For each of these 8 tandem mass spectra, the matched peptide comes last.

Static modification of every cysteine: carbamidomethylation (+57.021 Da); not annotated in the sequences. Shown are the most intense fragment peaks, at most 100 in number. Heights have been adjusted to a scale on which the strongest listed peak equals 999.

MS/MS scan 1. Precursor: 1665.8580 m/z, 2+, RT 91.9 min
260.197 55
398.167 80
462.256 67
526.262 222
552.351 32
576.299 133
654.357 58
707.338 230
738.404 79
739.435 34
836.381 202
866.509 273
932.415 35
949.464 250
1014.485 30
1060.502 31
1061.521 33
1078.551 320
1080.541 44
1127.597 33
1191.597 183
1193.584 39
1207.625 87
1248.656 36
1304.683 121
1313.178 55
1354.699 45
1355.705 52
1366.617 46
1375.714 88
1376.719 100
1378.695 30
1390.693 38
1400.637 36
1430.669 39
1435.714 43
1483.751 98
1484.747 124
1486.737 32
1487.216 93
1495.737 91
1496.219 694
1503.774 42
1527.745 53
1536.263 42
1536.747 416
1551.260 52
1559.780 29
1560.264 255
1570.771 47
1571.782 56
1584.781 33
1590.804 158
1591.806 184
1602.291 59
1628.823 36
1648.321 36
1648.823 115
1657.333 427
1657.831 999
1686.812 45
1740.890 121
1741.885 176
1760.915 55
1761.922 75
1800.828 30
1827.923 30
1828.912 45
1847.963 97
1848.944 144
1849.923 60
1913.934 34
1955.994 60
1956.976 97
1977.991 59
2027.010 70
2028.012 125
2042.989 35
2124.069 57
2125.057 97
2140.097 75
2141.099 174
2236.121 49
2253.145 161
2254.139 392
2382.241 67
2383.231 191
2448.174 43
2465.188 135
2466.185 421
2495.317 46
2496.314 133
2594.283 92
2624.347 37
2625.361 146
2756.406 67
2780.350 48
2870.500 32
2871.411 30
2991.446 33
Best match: IVKPNGEKPDEFESGISQALLELEMNSDLK
Probability correct: 0.99
Modifications: none
Matched intensity: 63%
Bond coverage: 21 of 29
Measured neutral mass: 3329.701 Da
Peak assignments:
precursor-NH3²⁺ isotope 1657.831
precursor-NH3²⁺ 1657.333
b21 isotope 2254.139
b8 866.509
y8 949.464
y6 707.338
internal-PNGEK 526.262
y7 836.381
y14 isotope 1591.806
y10 1191.597
b16 isotope 1741.885
b20 isotope 2141.099
b21 2253.145
y14 1590.804
y22 2465.188
y5 576.299
b23 isotope 2496.314
b19 isotope 2028.012
b13 isotope 1484.747
y11 1304.683
b16 1740.890
y12 isotope 1376.719
b13 1483.751
y17 1847.963
y19 isotope 2125.057
y27-NH3²⁺ 1487.216
y27²⁺ 1495.737
y12 1375.714
b11 1207.625
internal-PNGE 398.167
b7 738.404
b20 2140.097
y16 isotope 1761.922
b19 2027.010
b22 2382.241
y4 462.256
b18 1955.994
y19 2124.069
b14 isotope 1571.782
y2 260.197
y16 1760.915
b28-NH3²⁺ 1527.745
y28-NH3²⁺ 1551.260
b12 isotope 1355.705
b21-NH3 2236.121
b14 1570.771
b23 2495.317
b12 1354.699
b17 isotope 1828.912
y22-NH3 2448.174
b28²⁺ 1536.263
y13 1503.774
b24 2624.347
y13-NH3 1486.737
b5 552.351
y9-H2O 1060.502
b17 1827.923
y28²⁺ 1559.780

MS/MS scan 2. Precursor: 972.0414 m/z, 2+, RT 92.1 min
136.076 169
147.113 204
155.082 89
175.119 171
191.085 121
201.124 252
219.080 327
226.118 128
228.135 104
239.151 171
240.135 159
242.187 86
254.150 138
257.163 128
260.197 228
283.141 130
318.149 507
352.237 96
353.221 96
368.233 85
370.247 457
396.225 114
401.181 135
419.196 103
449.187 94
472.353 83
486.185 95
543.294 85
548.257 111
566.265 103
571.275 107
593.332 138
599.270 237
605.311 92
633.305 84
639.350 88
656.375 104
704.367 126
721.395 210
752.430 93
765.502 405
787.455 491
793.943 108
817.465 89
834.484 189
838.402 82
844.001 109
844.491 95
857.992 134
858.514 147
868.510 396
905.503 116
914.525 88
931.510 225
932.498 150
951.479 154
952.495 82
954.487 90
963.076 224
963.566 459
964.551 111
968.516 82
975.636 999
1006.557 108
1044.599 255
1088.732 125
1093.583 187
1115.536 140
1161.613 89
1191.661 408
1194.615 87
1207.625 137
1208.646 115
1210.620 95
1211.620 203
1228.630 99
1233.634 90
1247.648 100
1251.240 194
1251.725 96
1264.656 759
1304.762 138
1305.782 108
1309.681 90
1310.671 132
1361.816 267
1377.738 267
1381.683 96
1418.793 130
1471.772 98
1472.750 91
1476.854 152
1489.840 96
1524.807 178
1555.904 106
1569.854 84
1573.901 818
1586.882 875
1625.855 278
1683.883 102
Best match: DLKPANLFINTEDLVLK
Probability correct: 0.90
Modifications: none
Matched intensity: 23%
Bond coverage: 13 of 16
Measured neutral mass: 1942.068 Da
Peak assignments:
y14 1586.882
y10 1191.661
y9 1044.599
a2 201.124
y2 260.197
y8 931.510
y1 147.113
y11 1304.762
y15²⁺ 857.992
internal-PAN 283.141
y12 1418.793
internal-PANL 396.225
y14²⁺ 793.943
internal-PANLFI 656.375
b15 1683.883
b13 1471.772
y13 1489.840
b7 752.430
y7 817.465
y16²⁺ 914.525
b6 639.350
y2-H2O 242.187
internal-PANLF 543.294
y14-NH3 1569.854
y4 472.353

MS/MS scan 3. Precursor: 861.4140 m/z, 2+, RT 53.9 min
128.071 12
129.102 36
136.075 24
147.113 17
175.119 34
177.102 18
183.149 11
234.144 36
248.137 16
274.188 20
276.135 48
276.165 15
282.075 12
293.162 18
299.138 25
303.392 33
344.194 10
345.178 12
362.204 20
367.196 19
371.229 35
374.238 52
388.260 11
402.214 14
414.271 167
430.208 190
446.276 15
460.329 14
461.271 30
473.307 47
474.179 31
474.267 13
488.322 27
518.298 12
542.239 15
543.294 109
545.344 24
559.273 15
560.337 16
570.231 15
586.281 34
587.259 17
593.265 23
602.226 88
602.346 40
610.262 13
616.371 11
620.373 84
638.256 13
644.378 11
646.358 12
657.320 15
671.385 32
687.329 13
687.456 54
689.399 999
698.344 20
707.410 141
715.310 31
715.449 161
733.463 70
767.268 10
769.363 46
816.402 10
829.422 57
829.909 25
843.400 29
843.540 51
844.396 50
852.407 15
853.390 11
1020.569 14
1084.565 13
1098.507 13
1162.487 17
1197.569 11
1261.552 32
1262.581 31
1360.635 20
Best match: YYSSHYM(+15.99)TLVVQSK
Probability correct: 0.90
Modifications: oxidation on M7
Matched intensity: 11%
Bond coverage: 7 of 13
Measured neutral mass: 1720.813 Da
Peak assignments:
y2 234.144
y1-H2O 129.102
b10 1261.552
y4 461.271
a2 299.138
immonium Y 136.075
y12²⁺ 698.344
y3 362.204
b11 1360.635
y1 147.113
b9 1162.487
y5 560.337
precursor-H2O²⁺ 852.407
y9-CH4SO 1020.569
b5 638.256
a5 610.262
y9 1084.565
y3-NH3 345.178
y3-H2O 344.194

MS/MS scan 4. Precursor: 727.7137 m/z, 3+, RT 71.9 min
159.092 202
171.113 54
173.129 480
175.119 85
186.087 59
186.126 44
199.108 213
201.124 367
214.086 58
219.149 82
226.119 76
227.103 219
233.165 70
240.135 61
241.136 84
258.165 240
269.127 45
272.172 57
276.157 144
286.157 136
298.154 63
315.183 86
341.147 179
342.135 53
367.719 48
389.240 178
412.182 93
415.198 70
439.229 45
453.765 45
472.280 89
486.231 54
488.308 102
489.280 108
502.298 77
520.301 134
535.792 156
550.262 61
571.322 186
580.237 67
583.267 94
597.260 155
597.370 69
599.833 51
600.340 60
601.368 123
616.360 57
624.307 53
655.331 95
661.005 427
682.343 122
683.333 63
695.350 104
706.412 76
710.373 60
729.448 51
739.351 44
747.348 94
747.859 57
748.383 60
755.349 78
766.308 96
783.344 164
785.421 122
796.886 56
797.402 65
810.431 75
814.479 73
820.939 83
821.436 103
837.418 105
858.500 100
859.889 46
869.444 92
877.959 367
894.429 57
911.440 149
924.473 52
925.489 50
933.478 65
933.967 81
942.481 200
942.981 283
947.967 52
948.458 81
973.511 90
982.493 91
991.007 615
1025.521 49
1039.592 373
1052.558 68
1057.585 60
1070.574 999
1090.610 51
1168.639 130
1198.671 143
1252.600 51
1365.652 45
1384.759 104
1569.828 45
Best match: VTPENAGQWKPDELQVLEK
Probability correct: 0.99
Modifications: none
Matched intensity: 58%
Bond coverage: 15 of 18
Measured neutral mass: 2180.119 Da
Peak assignments:
y9 1070.574
y17²⁺ 991.007
a2 173.129
y17³⁺ 661.005
y15²⁺ 877.959
b2 201.124
y16²⁺ isotope 942.981
internal-PE 227.103
internal-TP 199.108
immonium W 159.092
y16²⁺ 942.481
internal-PEN 341.147
y3 389.240
y9²⁺ 535.792
internal-PENAGQ 597.260
y2 276.157
y10 1198.671
internal-PDELQV 682.343
y13²⁺ 785.421
y11 1384.759
y14²⁺ isotope 821.436
y4 488.308
y7 858.500
internal-PENA 412.182
y15-NH3²⁺ 869.444
y17-NH3²⁺ 982.493
y8 973.511
internal-WK 315.183
y14²⁺ 820.939
y16-NH3²⁺ 933.967
y9-H2O 1052.558
y16-H2O²⁺ 933.478
y10²⁺ isotope 600.340
internal-NA 186.087
y5 616.360
internal-TP-CO 171.113
y6 729.448
y10²⁺ 599.833
y13 1569.828

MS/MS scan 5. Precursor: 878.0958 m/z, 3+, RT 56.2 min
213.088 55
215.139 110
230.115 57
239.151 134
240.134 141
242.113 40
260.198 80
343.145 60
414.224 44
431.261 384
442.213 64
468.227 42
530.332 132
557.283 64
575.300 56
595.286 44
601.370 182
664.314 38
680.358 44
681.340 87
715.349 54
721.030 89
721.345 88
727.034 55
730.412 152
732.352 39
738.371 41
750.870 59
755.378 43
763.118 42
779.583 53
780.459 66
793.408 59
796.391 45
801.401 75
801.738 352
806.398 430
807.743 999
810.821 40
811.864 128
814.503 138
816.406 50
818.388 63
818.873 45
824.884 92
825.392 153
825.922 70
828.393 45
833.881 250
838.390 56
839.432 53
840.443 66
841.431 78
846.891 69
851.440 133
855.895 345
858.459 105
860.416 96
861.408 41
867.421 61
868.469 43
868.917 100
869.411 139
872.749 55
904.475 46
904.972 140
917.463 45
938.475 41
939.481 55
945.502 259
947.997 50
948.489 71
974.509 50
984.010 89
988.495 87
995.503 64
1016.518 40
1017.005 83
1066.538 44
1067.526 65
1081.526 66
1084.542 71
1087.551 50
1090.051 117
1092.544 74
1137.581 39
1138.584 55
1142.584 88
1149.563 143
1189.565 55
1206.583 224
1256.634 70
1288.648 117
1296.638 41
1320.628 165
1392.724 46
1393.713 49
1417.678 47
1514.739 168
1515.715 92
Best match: (-17.03)-QKPM(+15.99)NVGLSETQNGGM(+15.99)SQEAVGNIK
Probability correct: 0.90
Modifications: cyclisation to pyroglutamate on the N-terminus, oxidation on M4 and oxidation on M16
Matched intensity: 22%
Bond coverage: 11 of 24
Measured neutral mass: 2631.266 Da
Peak assignments:
y4 431.261
y9 945.502
y12 1206.583
y6 601.370
y13 1320.628
y7 730.412
y11 1149.563
b2 240.134
y5 530.332
y12-CH4SO 1142.584
y2 260.198
y10 1092.544
y13-CH4SO 1256.634
y12-NH3 1189.565
y12-NH3²⁺ 595.286

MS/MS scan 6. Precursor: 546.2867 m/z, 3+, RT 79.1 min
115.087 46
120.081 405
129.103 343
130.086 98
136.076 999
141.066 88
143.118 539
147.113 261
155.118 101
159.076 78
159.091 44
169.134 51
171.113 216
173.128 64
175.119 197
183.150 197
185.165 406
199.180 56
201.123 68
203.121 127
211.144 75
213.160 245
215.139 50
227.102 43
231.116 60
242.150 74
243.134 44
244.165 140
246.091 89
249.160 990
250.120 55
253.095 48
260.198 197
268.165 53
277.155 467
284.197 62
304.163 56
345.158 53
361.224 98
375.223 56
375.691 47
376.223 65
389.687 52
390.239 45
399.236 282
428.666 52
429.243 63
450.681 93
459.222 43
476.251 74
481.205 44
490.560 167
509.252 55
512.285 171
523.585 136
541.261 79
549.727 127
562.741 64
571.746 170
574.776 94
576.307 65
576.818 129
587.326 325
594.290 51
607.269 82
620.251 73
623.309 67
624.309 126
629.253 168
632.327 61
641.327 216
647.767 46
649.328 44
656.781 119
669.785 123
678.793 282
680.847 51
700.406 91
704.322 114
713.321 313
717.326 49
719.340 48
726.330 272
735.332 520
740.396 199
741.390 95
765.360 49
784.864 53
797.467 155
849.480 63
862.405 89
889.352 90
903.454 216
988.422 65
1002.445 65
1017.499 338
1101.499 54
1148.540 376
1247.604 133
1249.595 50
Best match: IYIVMNYVEHDLK
Probability correct: 0.99
Modifications: none
Matched intensity: 38%
Bond coverage: 11 of 12
Measured neutral mass: 1635.838 Da
Peak assignments:
immonium Y 136.076
a2 249.160
b2 277.155
y9 1148.540
y1-H2O 129.103
y8 1017.499
y1 147.113
y5 641.327
y7 903.454
y6 740.396
y2 260.198
y4 512.285
y10 1247.604
y10²⁺ 624.309
y1-NH3 130.086
y9²⁺ 574.776
y5-H2O 623.309
internal-YIV 376.223
y3 375.223
y8²⁺ 509.252
internal-VMN 345.158
y11²⁺ 680.847
b3 390.239
internal-VEHD 481.205

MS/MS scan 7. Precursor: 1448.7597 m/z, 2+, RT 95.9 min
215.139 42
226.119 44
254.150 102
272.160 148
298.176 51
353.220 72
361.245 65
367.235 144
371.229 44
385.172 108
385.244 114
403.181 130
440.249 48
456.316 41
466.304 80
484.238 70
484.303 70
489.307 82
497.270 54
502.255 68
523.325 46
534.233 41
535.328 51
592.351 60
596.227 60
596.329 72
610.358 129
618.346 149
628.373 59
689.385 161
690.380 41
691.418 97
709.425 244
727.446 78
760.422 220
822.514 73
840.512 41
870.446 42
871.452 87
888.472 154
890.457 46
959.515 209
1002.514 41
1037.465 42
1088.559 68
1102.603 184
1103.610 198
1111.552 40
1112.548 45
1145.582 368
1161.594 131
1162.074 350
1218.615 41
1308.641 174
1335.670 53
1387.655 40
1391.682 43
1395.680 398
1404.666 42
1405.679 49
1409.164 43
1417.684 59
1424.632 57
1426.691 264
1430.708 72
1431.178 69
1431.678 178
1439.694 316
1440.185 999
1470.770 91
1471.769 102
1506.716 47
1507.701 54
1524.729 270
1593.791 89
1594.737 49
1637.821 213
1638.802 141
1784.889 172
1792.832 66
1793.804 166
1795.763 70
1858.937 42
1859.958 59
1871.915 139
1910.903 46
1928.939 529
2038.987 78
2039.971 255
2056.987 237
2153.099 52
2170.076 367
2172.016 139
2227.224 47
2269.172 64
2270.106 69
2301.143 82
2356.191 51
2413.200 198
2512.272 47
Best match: GLTIVGSVIQGSFLESYGEAQAAEQTIK
Probability correct: 0.99
Modifications: none
Matched intensity: 51%
Bond coverage: 23 of 27
Measured neutral mass: 2895.505 Da
Peak assignments:
y18 1928.939
y13 1395.680
y11 1145.582
y20 2170.076
y14 1524.729
y19-NH3 2039.971
b8-H2O 709.425
y19 2056.987
y7 760.422
y15 1637.821
y9 959.515
y23 2413.200
y12 1308.641
y16 1784.889
y6 689.385
y8 888.472
y5 618.346
b3 272.160
b4-H2O 367.235
y17 1871.915
b7-H2O 610.358
b4 385.244
b3-H2O 254.150
y8-NH3 871.452
y4 489.307
b5-H2O 466.304
b8 727.446
y19-H2O 2038.987
b9-H2O 822.514
y10 1088.559
y3 361.245
y21 2269.172
b7 628.373
y14-NH3 1507.701
y22 2356.191
y14-H2O 1506.716
y24 2512.272
y18-H2O 1910.903
b6-H2O 523.325
internal-TIVG 371.229
internal-LT 215.139
b9 840.512

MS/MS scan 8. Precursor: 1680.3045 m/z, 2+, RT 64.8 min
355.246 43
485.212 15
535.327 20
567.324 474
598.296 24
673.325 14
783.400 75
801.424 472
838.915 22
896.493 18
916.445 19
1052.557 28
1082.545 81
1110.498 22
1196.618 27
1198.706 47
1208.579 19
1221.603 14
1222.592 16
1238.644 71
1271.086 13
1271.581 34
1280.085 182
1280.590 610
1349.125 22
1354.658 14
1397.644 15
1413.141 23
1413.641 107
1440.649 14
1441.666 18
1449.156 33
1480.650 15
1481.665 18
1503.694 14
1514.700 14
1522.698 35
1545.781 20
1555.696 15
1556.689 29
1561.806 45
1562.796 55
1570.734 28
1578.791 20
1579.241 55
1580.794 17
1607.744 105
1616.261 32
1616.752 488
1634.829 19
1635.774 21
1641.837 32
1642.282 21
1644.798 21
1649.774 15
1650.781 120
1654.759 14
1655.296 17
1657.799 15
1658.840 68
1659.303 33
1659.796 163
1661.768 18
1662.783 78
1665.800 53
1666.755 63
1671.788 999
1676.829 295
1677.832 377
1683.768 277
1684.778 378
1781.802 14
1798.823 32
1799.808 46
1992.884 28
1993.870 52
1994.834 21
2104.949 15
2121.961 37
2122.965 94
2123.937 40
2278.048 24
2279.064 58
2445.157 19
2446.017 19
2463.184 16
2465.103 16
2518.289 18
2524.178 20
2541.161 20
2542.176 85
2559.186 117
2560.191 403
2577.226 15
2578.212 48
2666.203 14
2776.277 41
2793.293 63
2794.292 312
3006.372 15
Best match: VVRPDSELGERPPEDNQSFQYDHEAFLGK
Probability correct: 0.90
Modifications: none
Matched intensity: 71%
Bond coverage: 13 of 28
Measured neutral mass: 3358.594 Da
Peak assignments:
precursor-NH3²⁺ 1671.788
y22-NH3²⁺ 1280.590
b5 567.324
y7 801.424
y22-NH3 2560.191
y14 isotope 1684.778
b15 isotope 1677.832
b15 1676.829
y14 1683.768
b22²⁺ 1280.085
b15-NH3 1659.796
b22 2559.186
y18 isotope 2122.965
b22-NH3 2542.176
b10 1082.545
b7 783.400
b11 1238.644
b15-H2O 1658.840
y14-NH3 1666.755
y24 2793.293
y19 isotope 2279.064
b14 isotope 1562.796
b14 1561.806
b3 355.246
y24-NH3 2776.277
y18 2121.961
b22-NH3²⁺ 1271.581
y15 1798.823
y19 2278.048
b24²⁺ 1413.141
b15²⁺ 838.915
b22-H2O 2541.161
y5 535.327
y8 916.445
b8 896.493
y12 1441.666
b21²⁺ 1222.592
internal-HEAF 485.212
y18-NH3 2104.949
y22 2577.226
y15-NH3 1781.802
b11-NH3 1221.603
y11 1354.658
b22-H2O²⁺ 1271.086

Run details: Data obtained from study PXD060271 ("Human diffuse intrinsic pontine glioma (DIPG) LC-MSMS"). Species of origin: Homo sapiens. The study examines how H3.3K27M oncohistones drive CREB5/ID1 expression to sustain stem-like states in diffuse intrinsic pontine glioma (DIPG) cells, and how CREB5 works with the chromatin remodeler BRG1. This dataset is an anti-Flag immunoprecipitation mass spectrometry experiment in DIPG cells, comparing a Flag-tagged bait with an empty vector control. Whole cell lysates pulled down with anti-Flag affinity gel; eluates run on SDS-PAGE, Coomassie-stained, all bands excised and in-gel digested; LC-MS/MS on Q Exactive HF; proteins searched against human UniProt at 1% FDR. Sample conditions: material: cells; extract: anti-Flag immunoprecipitation. Proteins were digested with trypsin. Instrument = Q Exactive HF; fragmentation = HCD.